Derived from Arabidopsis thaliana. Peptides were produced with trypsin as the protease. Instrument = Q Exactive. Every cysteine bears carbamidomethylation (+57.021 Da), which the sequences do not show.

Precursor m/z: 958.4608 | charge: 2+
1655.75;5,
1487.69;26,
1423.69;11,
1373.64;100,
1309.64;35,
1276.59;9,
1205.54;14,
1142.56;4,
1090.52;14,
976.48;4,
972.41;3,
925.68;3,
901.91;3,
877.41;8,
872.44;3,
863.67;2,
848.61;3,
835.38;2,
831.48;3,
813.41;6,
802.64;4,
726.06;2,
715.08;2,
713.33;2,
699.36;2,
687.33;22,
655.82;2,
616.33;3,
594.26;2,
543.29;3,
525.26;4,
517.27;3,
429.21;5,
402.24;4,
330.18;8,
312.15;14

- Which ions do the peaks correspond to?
  1373.64: y13 | 1309.64: y13-CH4SO | 1487.69: y14 | 687.33: y13 2+ | 1205.54: y11 | 312.15: b3-H2O | 1090.52: y10 | 1423.69: y14-CH4SO | 1276.59: y12 | 877.41: y8 | 813.41: y8-CH4SO | 1655.75: b16-NH3 | 402.24: y4 | 976.48: y9 | 616.33: y6 | 901.91: y17 2+ | 517.27: y5 | 543.29: b5

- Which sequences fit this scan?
  ISEVNPADNVNM(ox)VDASPK
Probability correct: 0.99

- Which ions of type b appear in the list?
  b5.

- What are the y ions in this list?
  y4, y5, y6, y8, y9, y10, y11, y12, y13, y14 and y17.